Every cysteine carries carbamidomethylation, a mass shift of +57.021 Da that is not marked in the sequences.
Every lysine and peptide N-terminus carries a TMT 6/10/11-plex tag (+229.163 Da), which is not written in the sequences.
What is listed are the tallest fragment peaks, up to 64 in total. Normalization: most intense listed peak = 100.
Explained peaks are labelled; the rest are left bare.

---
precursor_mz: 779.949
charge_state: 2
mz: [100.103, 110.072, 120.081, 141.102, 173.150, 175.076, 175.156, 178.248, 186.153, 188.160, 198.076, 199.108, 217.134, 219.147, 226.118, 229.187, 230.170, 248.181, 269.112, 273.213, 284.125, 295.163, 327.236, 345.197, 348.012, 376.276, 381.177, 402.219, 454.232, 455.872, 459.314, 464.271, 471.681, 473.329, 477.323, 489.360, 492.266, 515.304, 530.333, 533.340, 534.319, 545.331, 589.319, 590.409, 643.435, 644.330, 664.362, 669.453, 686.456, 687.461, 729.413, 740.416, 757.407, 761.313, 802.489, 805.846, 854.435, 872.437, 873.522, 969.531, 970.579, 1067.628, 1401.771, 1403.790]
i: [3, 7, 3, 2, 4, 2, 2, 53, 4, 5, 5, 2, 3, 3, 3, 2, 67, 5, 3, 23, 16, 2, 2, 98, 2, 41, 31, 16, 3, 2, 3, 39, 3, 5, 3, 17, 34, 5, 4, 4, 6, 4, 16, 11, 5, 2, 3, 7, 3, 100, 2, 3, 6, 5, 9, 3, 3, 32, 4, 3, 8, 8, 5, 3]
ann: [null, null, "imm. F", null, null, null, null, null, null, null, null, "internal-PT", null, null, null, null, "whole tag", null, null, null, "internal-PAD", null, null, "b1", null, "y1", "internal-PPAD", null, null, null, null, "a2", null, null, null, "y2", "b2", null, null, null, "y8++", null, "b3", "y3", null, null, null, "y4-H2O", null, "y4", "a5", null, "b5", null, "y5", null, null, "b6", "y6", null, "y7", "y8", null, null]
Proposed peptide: DFPPADPTIK (99%)
Mods: only the fixed ones | Calculated monoisotopic mass: 1557.8808 Da | Matched intensity: 71% | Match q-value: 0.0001 | Source protein: Glutathione S-transferase theta-1 (GSTT1, P30711) | Residues: 219-228 | Taxon: Homo sapiens | Neutral mass: 1557.883 Da | Residues the ladder does not order: none

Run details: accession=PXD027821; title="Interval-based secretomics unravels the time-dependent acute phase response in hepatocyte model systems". Biological source: Homo sapiens. Experimental condition: material: secretome (cell culture supernatant). The digesting enzyme was trypsin. Instrument | Q Exactive.